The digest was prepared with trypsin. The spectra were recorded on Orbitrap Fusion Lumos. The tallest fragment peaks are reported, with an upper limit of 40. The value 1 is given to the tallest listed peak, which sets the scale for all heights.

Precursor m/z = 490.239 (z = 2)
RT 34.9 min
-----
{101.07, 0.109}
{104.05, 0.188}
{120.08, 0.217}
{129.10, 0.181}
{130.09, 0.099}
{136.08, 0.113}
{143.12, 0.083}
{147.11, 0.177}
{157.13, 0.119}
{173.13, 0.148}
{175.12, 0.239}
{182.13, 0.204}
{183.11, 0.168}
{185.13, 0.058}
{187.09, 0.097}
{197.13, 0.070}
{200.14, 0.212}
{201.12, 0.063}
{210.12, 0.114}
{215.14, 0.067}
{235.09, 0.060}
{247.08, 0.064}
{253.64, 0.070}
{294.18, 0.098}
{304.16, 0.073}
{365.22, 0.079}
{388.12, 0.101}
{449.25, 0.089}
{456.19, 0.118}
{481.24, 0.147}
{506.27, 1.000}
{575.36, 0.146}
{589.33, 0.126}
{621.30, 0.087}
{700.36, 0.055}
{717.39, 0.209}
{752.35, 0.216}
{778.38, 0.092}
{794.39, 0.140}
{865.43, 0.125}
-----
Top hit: QVMDPSFR (secure, 98%)
PTMs: none
Calculated mass: 978.4593 Da
Matched intensity: 48%
Neutral mass: 978.463 Da
Residues whose order the peaks leave open: Q1-V2, P5-F7
Fragment annotation: 101.07 = a1+, 104.05 = M immonium, 120.08 = F immonium, 175.12 = y1+, 200.14 = a2+, 210.12 = b2-H2O+, 247.08 = int MD, 253.64 = y4++, 456.19 = b4-H2O+, 481.24 = precursor-H2O++, 506.27 = y4+, 621.30 = y5+, 752.35 = y6+